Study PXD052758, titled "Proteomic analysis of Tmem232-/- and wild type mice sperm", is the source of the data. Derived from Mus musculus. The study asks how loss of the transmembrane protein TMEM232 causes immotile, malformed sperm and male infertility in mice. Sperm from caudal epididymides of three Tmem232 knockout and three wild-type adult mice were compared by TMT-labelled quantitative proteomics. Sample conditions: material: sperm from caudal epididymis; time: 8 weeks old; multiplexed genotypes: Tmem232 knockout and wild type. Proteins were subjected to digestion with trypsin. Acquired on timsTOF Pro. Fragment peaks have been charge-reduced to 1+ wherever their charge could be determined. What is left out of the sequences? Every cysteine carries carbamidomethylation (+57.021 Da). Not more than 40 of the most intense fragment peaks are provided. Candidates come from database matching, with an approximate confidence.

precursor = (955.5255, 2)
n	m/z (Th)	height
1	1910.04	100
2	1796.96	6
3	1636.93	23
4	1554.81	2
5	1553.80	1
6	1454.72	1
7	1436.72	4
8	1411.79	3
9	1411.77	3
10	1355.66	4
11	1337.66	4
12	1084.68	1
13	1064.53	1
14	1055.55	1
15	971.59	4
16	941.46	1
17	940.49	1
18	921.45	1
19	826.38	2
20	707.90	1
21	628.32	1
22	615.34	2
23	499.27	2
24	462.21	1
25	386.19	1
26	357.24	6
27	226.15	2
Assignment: ICPKPDDLPFATVVPLK
Confidence: 99%
Theoretical neutral mass: 1909.0383 Da; Matched intensity: 91%; Bonds covered: 8 of 16
Interpreted peaks: 1910.04 -> prec | 1636.93 -> y15 | 1796.96 -> y16 | 357.24 -> y3 | 1337.66 -> b12-H2O | 1436.72 -> b13-H2O | 971.59 -> y9 | 1355.66 -> b12 | 1411.79 -> y13 | 826.38 -> b7 | 1554.81 -> b14 isotope | 499.27 -> b4 | 1084.68 -> y10 | 386.19 -> int(CPK) | 921.45 -> b8-H2O | 1454.72 -> b13 | 1553.80 -> b14